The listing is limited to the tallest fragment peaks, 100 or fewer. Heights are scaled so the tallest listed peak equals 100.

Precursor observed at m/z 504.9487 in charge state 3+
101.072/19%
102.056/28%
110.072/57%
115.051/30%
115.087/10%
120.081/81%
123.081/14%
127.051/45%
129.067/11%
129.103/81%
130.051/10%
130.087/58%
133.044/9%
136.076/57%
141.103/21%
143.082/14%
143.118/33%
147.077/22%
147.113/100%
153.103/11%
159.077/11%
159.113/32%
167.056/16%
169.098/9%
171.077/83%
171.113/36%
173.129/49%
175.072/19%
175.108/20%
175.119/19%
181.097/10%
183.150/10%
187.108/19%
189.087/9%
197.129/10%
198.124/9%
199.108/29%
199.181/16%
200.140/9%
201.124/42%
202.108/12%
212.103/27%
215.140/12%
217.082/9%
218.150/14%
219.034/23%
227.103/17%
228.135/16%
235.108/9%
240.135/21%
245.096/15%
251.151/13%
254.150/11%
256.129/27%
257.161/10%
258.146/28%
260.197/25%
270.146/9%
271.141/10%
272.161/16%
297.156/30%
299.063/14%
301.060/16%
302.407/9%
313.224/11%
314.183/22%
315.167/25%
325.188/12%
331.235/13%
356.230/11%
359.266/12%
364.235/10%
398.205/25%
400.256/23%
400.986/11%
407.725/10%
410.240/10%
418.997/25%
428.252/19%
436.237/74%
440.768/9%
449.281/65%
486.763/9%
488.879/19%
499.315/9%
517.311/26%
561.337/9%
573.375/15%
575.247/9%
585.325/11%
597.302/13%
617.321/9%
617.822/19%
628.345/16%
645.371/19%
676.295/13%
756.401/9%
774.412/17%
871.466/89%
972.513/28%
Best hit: ISGLGLTPEQK(gg)QK
Reliability: fairly confident, 90%
Modifications: a diglycine remnant of ubiquitin on K11
Protein: Apoptosis-inducing factor 1, mitochondrial (AIFM1, O95831)
Position in protein: 99-111
Observed mass: 1511.824 Da
Labelled peaks:
- 101.072: imm(Q)
- 102.056: imm(E)
- 129.103: y_1-18
- 130.087: y_1-17
- 147.113: y_1
- 173.129: a_2
- 201.124: b_2
- 228.135: internal GLG
- 240.135: b_3-18
- 254.150: internal GLT-18
- 257.161: y_2-18
- 258.146: b_3
- 272.161: internal GLT
- 315.167: internal SGLG
- 400.256: a_5
- 410.240: b_5-18
- 428.252: b_5
- 436.237: y_6^2
- 486.763: y_7^2
- 517.311: y_3
- 597.302: internal PEQK(gg)
- 645.371: y_4
- 756.401: y_5-18
- 774.412: y_5
- 871.466: y_6
- 972.513: y_7

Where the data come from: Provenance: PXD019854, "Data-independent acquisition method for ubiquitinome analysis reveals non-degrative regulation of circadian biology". Sample organism: Homo sapiens. Sample conditions: strain: U2OS; material: cells; treatment: MG132 (proteasome inhibitor); dose: 10 µM; time: 4 h; medium: DMEM with 10% fetal bovine serum; extract: diGly (K-ε-GG) antibody enrichment; fraction: pool P2. The enzyme used for digestion was trypsin. Precursors were fragmented using HCD; instrument: Q Exactive.